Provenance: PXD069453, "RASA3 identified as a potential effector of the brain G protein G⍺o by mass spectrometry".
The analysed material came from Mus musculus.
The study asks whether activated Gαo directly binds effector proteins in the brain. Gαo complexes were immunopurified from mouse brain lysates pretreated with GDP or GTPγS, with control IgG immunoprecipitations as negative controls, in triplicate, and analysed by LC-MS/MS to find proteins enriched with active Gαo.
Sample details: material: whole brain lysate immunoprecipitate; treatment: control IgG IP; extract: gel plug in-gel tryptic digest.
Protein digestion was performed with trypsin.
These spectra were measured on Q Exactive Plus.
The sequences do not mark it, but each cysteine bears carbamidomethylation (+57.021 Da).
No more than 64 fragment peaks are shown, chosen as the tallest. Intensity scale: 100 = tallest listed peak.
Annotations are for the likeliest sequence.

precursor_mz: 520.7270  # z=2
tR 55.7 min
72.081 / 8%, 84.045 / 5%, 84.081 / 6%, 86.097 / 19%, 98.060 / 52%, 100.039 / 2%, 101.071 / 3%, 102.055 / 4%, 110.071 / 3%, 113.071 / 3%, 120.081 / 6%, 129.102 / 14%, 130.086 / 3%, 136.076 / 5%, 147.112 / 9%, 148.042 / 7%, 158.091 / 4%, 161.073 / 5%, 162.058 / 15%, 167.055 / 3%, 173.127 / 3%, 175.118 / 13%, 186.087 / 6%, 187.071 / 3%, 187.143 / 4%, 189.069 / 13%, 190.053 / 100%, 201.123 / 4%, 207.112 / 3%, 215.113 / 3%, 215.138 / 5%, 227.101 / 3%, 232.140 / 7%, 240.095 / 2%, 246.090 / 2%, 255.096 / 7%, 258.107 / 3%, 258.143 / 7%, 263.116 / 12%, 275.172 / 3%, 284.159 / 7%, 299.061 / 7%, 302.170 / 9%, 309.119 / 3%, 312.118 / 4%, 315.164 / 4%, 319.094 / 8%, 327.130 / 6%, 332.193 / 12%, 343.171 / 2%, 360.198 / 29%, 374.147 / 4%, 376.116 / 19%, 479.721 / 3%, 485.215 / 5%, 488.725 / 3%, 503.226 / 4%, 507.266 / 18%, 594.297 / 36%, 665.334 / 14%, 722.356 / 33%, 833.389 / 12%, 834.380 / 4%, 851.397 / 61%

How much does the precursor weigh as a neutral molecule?
1039.439 Da; that is (m/z − 1.00728) times 2.

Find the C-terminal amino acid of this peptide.
That is arginine (R).

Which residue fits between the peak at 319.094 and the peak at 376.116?
Gap: 57.022 | Match: glycine (G) | Residue mass: 57.021

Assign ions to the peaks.
y1 175.118
y2 232.140
y4 360.198
y5 507.266
y6 594.297
y7 665.334
y8 722.356
y9 851.397
b1 190.053
b2 319.094
b3 376.116
y1-NH3 158.091
y2-NH3 215.113
y4-NH3 343.171
y9-H2O 833.389
b2-CH4SO 255.096
b3-CH4SO 312.118
a1 162.058
prec-CH4SO++ 488.725
int. GAG 186.087
int. EG 187.071
int. EGA-H2O 240.095
int. EGA 258.107
imm E-H2O 84.045
imm E 102.055
imm F 120.081

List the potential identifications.
(ac)-M(ox)EGASFGAGR - secure

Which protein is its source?
Synaptogyrin-3 (Syngr3, Q8R191), residues 1 to 10.